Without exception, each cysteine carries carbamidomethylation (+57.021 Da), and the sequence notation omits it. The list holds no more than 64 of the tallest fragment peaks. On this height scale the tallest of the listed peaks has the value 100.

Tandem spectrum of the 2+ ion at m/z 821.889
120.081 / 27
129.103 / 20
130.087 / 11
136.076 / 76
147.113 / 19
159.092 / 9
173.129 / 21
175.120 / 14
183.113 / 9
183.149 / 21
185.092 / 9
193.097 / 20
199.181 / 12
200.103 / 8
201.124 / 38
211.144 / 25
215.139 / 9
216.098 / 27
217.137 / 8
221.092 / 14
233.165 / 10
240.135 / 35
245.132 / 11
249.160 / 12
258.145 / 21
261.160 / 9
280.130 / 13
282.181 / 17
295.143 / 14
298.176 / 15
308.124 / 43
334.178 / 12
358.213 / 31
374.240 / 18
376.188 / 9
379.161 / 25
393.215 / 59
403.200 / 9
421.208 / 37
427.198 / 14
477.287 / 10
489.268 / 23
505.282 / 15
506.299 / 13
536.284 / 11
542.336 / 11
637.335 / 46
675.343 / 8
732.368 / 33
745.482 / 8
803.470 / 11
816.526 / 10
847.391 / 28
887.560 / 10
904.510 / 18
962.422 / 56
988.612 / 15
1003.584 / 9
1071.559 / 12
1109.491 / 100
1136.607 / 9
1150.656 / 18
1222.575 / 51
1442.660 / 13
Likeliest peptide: LSGYLFDDGWDNLK
Chance of being right: 0.99
PTMs: none; Theoretical neutral mass: 1641.7675 Da; Cleavages seen: 11 of 13; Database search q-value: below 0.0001; Source protein: Enterotoxin (GPY51_08870, A0A6L9JMG7); Residues: 273-286; Species: Photorhabdus laumondii; Precursor neutral mass: 1641.763 Da
Interpreted peaks:
* 1109.491 = y9
* 136.076 = immonium Y
* 393.215 = a4
* 962.422 = y8
* 1222.575 = y10
* 308.124 = internal SGY
* 201.124 = b2
* 421.208 = b4
* 240.135 = b3-H2O
* 732.368 = y6
* 847.391 = y7
* 120.081 = immonium F
* 489.268 = y4
* 258.145 = b3
* 173.129 = a2
* 193.097 = internal GY-CO
* 129.103 = y1-H2O
* 147.113 = y1
* 374.240 = y3
* 221.092 = internal GY
* 1442.660 = y12
* 334.178 = internal GYL
* 130.087 = y1-NH3
* 233.165 = internal LF-CO
* 159.092 = immonium W
* 183.113 = b2-H2O
* 376.188 = internal LFD
* 261.160 = internal LF
* 403.200 = b4-H2O
* 675.343 = y5

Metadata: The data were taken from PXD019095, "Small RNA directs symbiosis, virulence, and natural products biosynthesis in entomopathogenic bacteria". The sample originates from Photorhabdus laumondii. The proteins had been digested by trypsin. Data acquired on Q Exactive.